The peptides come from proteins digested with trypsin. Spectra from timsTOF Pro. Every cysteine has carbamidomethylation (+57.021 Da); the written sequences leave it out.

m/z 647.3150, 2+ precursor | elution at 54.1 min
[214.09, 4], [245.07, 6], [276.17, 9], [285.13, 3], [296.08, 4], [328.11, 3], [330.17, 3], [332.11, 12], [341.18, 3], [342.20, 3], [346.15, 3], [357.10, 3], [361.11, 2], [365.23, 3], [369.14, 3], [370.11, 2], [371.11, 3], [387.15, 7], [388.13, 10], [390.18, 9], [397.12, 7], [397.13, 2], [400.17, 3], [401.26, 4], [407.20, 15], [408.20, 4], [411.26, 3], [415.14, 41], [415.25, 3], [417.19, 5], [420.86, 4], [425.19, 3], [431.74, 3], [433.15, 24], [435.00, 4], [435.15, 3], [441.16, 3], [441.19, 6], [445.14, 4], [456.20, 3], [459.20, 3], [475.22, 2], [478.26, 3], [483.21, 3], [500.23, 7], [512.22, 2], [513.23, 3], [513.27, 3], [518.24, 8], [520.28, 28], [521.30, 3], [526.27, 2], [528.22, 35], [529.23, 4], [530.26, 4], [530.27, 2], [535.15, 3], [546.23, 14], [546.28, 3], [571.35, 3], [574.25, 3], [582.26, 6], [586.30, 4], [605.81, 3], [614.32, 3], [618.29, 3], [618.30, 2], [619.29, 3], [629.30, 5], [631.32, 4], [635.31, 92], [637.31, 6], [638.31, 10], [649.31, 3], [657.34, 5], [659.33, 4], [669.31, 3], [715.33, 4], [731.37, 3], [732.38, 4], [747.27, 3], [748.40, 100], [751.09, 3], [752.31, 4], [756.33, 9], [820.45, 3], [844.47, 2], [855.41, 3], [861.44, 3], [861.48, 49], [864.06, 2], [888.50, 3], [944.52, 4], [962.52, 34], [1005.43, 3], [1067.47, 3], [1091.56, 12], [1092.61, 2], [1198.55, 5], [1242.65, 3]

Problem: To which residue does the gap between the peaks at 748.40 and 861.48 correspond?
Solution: The difference is 113.08, which corresponds to leucine or isoleucine (L/I), residue mass 113.08.

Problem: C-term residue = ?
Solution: The residue is arginine (R).

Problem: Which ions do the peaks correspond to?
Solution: 245.07 is int DE, 276.17 is y2, 332.11 is b3, 342.20 is int LID, 390.18 is y3-NH3, 407.20 is y3, 415.14 is b4-H2O, 433.15 is b4, 459.20 is int DETL, 518.24 is a5, 520.28 is y4, 528.22 is b5-H2O, 546.23 is b5, 546.28 is y9++, 618.29 is y5-NH3, 631.32 is a6, 635.31 is y5, 638.31 is p-H2O++, 659.33 is b6, 731.37 is y6-NH3, 748.40 is y6, 756.33 is b7-H2O, 861.48 is y7, 944.52 is y8-H2O, 962.52 is y8, 1091.56 is y9

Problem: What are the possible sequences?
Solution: SDETLIDIMTR [99%]

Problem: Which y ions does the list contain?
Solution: y2, y3, y4, y5, y6, y7, y8 and y9.

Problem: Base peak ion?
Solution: The signal at m/z 748.40 is annotated y6: the last 6 residues (IDIMTR), charge 1+.